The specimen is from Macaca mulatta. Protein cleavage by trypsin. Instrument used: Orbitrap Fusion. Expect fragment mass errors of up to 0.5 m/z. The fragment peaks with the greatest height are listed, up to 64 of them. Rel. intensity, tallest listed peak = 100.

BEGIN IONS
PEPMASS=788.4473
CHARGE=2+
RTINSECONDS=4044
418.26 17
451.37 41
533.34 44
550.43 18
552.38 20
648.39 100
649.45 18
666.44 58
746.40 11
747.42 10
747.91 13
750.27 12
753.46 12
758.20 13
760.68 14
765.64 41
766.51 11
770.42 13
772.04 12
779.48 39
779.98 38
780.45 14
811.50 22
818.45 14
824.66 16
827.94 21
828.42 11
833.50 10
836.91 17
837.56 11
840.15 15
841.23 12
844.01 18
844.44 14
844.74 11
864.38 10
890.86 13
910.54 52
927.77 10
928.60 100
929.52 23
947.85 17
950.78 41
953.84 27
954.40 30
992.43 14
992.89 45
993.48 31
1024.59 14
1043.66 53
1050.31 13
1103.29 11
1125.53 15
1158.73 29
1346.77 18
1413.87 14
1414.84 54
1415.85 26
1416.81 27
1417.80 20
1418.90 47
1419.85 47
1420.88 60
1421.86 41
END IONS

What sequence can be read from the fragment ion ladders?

The precursor at m/z 788.4473, charge 2+, has a neutral mass of 1574.880 Da.

y ladder from the C-terminus, baseline water + proton = 19.018:
y1 451.37: +432.35 = K(+304.21)
y2 552.38: +101.01 = T
y3 666.44: +114.06 = N
y4 765.64: +99.20 = V
y5 928.60: +162.96 = Y
y6 1043.66: +115.06 = D
y7 1158.73: +115.07 = D
Delta mass, final y ion to intact peptide (MH+): 417.16 = L/I with the terminal +304.21

Start at 1.007 (a proton) and follow the b series from the N-terminus:
b1 418.26: +417.25 = L/I with the terminal +304.21
b2 533.34: +115.08 = D
b3 648.39: +115.05 = D
b4 811.50: +163.11 = Y
b5 910.54: +99.04 = V
b6 1024.59: +114.05 = N
b7 1125.53: +100.94 = T
Whole peptide (MH+, less water) minus the last b ion: 432.35 = K(+304.21)

The peptide in the match is [+304.2071]-LDDYVNTK[+304.2071], at 1574.880 Da by calculation. The steps do not tell L from I, so the letters chosen there are not shown by the ladders.

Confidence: very high, 99%
Annotation: 451.37: y1, 552.38: y2, 666.44: y3, 765.64: y4, 928.60: y5, 1043.66: y6, 1158.73: y7, 418.26: b1, 533.34: b2, 648.39: b3, 811.50: b4, 910.54: b5, 1024.59: b6, 1125.53: b7, 779.48: p-H2O^2, 766.51: y4 13C, 929.52: y5 13C